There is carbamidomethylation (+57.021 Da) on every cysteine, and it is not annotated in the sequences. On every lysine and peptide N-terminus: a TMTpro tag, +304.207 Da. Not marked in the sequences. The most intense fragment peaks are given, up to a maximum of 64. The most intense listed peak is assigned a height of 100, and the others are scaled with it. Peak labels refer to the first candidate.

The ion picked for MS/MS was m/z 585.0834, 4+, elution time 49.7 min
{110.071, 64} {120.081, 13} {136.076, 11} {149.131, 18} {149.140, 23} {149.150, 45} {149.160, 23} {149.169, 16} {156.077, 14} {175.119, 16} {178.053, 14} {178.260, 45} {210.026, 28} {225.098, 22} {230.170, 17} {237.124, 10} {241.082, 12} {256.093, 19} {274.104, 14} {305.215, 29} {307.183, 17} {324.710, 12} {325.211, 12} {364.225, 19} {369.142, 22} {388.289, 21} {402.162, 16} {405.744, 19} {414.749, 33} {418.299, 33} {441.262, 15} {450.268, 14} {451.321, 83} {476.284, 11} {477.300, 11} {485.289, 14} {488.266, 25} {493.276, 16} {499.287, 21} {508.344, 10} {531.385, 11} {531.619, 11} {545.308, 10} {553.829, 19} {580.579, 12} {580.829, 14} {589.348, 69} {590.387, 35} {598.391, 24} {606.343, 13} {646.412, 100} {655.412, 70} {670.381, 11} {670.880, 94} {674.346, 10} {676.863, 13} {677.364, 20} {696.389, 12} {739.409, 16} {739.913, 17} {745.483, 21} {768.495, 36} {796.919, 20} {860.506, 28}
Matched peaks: 175.119: y1+ +R | 545.308: y5+ | 674.346: y6+ +E | 553.829: y7++ +K | 589.348: y8++ +A | 670.880: y9++ +Y | 739.409: y10++ +H | 493.276: y10+++ | 796.919: y11++ +N(deam) | 531.619: y11+++ | 418.299: b1+ +L | 531.385: b2+ +I | 646.412: b3+ +D | 745.483: b4+ +V | 860.506: b5+ +N(deam) | 499.287: b6++ +H | 580.579: parent-H2O++++ | 580.829: parent-NH3++++ | 110.071: imm. H | 136.076: imm. Y | 305.215: intact tag | 739.913: y10++ isotope
Peptide: LIDVN(deam)HYAKEEVAAR - 99%
Mods: deamidation on N5
Formula: C92[13C]14H171N23[15N]4O31
Matched intensity: 41%
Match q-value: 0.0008
Taxon: Mus musculus

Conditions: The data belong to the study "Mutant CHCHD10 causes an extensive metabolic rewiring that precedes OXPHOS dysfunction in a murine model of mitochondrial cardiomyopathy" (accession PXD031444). Sample organism: Mus musculus. Sample details: material: heart. Protein digestion was performed with trypsin. Fragmentation by HCD; spectra measured on Orbitrap Fusion Lumos.